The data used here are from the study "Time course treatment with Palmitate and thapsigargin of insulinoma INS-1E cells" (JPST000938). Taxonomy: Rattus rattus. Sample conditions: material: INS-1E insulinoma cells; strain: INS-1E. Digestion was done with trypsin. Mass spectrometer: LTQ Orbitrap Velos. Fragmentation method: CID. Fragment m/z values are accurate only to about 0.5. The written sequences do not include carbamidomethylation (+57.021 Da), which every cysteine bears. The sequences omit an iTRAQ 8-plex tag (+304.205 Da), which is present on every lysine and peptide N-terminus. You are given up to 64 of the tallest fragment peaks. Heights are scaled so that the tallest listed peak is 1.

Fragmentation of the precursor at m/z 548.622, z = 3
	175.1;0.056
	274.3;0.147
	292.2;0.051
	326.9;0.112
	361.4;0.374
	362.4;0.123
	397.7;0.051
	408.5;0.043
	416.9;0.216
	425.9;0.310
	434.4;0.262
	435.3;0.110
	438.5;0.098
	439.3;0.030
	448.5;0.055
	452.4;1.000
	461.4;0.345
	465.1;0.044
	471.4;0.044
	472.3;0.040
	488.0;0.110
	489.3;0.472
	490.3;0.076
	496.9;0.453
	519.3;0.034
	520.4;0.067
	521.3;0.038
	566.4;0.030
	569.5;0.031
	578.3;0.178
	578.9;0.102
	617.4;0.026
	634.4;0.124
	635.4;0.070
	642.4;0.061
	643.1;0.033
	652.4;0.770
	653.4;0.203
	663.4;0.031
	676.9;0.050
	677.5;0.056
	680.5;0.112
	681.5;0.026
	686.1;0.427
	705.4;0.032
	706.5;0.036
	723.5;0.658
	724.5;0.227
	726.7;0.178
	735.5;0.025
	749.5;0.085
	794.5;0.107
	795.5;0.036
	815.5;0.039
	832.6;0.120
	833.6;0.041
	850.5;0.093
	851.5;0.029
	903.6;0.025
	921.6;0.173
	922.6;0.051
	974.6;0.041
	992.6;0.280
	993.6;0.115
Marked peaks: 175.1: y1; 274.3: y2; 326.9: y5²⁺; 361.4: y3; 397.7: y7²⁺; 425.9: b5²⁺; 434.4: b1; 448.5: y8²⁺; 452.4: b6-H2O²⁺; 461.4: b6²⁺; 471.4: y4-H2O; 488.0: b7-H2O²⁺; 489.3: y4; 490.3: y4 M+1; 496.9: b7²⁺; 569.5: b8-H2O²⁺; 578.3: b8²⁺; 634.4: b3; 642.4: b9²⁺; 652.4: y5; 653.4: y5 M+1; 676.9: b10-H2O²⁺; 686.1: b10²⁺; 705.4: y6-H2O; 723.5: y6; 724.5: y6 M+1; 726.7: b11-H2O²⁺; 735.5: b11²⁺; 749.5: b4; 794.5: y7; 795.5: y7 M+1; 832.6: b5-H2O; 833.6: b5-H2O M+1; 850.5: b5; 851.5: b5 M+1; 921.6: b6; 922.6: b6 M+1; 974.6: b7-H2O; 992.6: b7; 993.6: b7 M+1
Interpretation: ELSDTAAYQSVR
Match probability: 99%
PTMs: only the fixed ones | Theoretical neutral mass: 1642.8469 Da | Bond coverage: 10 of 11 | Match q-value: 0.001 | From protein: Sialate O-acetylesterase (Siae, P82450) | Neutral mass: 1642.844 Da | Residues the ladder does not order: L2-S3